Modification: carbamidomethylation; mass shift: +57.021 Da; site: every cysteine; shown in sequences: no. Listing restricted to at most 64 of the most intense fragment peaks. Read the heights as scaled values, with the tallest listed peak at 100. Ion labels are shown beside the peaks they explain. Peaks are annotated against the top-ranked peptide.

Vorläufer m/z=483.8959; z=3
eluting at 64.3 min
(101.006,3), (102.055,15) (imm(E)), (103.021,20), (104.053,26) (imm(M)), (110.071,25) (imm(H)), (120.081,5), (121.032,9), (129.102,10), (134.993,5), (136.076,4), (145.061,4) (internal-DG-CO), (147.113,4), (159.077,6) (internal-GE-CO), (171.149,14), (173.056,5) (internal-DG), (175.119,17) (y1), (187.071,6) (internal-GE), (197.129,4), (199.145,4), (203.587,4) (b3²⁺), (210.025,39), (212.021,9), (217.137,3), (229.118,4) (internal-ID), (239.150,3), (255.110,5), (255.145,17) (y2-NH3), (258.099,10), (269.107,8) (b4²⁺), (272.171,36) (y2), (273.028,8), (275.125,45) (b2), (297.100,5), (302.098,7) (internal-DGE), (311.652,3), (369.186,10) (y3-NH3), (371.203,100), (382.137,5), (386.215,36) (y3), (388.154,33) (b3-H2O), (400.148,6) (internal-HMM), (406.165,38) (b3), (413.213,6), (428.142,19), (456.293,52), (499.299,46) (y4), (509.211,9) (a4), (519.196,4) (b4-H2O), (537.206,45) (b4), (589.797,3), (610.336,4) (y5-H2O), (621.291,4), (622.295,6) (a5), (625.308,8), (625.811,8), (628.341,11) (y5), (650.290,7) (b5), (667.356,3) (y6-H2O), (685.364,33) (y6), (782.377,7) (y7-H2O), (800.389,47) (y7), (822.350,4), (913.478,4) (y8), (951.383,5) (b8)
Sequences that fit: {"HHMMIDGEINPR": 0.99}
Chemical formula: C60H96N20O18S2
Error: +0.4 ppm
Intensity explained: 61%
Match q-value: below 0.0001
Organism: Leishmania tarentolae
Neutral mass: 1448.666 Da
Order taken from the database: none

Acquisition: The study covers Leishmania tarentolae and Trypanosoma cruzi cruzi. Proteins were subjected to digestion with trypsin. The measurements used Q Exactive as the mass spectrometer and HCD for fragmentation.